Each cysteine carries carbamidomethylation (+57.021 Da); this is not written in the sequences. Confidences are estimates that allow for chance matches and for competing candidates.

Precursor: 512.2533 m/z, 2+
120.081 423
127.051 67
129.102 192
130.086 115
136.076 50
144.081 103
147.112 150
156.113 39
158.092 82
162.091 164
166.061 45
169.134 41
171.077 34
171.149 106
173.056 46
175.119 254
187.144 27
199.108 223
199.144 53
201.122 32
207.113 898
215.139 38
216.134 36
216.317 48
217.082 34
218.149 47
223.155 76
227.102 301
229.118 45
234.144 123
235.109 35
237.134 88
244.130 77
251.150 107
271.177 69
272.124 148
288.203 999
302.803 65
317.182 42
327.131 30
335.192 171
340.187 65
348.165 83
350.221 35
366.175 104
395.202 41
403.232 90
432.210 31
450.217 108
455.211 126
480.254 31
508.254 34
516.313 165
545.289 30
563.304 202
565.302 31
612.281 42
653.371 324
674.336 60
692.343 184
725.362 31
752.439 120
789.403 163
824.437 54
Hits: {"SFPELDTSK": 0.99}
Chemical formula: C45H70N10O17
Precursor mass error: +0.0 ppm
Explained intensity: 41%
From protein: 2-dehydro-3-deoxyphosphooctonate aldolase (kdsA, B4EVS0)
Protein positions: 276-284
Species: Proteus mirabilis
Order not shown by the fragments: S1-F2
Fragment annotation: 147.112 y1 | 234.144 y2 | 335.192 y3 | 450.217 y4 | 563.304 y5 | 692.343 y6 | 789.403 y7 | 395.202 y7^2+ | 235.109 b2 | 129.102 y1-18 | 130.086 y1-17 | 216.134 y2-18 | 317.182 y3-18 | 432.210 y4-18 | 545.289 y5-18 | 674.336 y6-18 | 207.113 a2 | 340.187 internal-PEL | 455.211 internal-PELD | 120.081 immonium F

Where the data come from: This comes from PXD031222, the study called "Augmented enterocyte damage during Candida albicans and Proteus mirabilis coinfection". Species in the dataset: Candida albicans and Proteus mirabilis HI4320. Peptides were produced with trypsin as the protease. The instrument used was Q Exactive HF.